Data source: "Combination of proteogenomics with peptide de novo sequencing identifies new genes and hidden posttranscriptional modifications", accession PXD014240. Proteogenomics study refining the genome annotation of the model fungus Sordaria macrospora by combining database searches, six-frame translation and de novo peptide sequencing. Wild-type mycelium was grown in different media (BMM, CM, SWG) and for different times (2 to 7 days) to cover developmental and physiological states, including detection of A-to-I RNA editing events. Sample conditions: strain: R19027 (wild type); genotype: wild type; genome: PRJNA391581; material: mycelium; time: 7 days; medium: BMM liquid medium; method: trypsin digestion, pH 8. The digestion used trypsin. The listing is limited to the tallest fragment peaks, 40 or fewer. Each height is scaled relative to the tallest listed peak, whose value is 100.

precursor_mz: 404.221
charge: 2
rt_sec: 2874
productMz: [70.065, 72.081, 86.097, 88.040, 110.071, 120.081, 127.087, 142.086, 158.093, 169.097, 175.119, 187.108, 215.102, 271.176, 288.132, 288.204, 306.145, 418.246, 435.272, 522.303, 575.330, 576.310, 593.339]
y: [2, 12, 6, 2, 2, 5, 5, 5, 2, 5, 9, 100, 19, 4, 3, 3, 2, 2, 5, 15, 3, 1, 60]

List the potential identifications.
DVASFLR (very high)

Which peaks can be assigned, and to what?
V immonium 72.081 | L/I immonium 86.097 | a1 88.040 | F immonium 120.081 | y1-NH3 158.093 | y1 175.119 | a2 187.108 | b2 215.102 | y2-NH3 271.176 | int ASF-H2O 288.132 | y2 288.204 | int ASF 306.145 | y3-NH3 418.246 | y3 435.272 | y4 522.303 | y5-H2O 575.330 | y5-NH3 576.310 | y5 593.339